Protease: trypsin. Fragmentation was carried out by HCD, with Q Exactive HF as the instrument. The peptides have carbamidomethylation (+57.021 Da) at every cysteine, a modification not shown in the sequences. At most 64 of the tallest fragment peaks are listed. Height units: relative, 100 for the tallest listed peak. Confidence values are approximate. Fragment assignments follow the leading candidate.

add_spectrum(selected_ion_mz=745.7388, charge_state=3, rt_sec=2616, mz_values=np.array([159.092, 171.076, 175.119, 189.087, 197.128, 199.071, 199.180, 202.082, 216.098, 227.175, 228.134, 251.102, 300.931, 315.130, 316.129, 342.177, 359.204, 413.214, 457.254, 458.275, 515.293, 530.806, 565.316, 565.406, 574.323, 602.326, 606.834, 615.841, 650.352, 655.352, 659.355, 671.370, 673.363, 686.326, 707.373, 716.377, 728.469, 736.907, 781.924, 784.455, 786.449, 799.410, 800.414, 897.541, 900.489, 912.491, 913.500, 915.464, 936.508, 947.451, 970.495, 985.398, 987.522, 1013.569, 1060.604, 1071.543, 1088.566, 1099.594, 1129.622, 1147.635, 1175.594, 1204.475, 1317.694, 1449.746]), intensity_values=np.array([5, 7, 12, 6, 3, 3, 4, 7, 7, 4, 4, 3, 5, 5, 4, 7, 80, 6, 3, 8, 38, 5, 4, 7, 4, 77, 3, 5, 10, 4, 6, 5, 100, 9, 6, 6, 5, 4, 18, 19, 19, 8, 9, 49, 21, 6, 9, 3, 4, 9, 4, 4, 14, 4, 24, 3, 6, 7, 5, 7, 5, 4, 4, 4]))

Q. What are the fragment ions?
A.
171.076	TS-H2O internal
175.119	y1
189.087	TS internal
197.128	VP internal
199.180	LL-CO internal
202.082	SN internal
216.098	ASG internal
227.175	LL internal
228.134	NL internal
251.102	YS internal
315.130	b4-H2O
342.177	y3-NH3
359.204	y3
458.275	y4
515.293	y5
530.806	b10²⁺
565.316	b11-H2O²⁺
565.406	PKLLI internal
574.323	b11²⁺
602.326	y6
615.841	b12-H2O²⁺
655.352	y7-H2O
659.355	b13-H2O²⁺
671.370	b7
673.363	y7
716.377	b14-H2O²⁺
728.469	PKLLIY internal
781.924	b15²⁺
784.455	b8
786.449	y8
897.541	b9
900.489	y9
970.495	y10-NH3
987.522	y10
1060.604	b10
1071.543	y11-NH3
1088.566	y11
1129.622	b11-H2O
1147.635	b11
1175.594	y12
1317.694	b13-H2O
1449.746	b14

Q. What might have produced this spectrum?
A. SGTSPKLLIYSTSNLASGVPSR - 0.98

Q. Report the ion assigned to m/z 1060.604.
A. Identity of m/z 1060.604: b10 - the first 10 residues (SGTSPKLLIY), charge 1+.

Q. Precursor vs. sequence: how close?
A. m/z (calc) = 745.7375; error = +1.7 ppm.

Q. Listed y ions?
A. y1, y3, y4, y5, y6, y7, y8, y9, y10, y11 and y12.

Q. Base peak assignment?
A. At m/z 673.363 the ion is y7, which denotes the last 7 residues (ASGVPSR), charge 1+.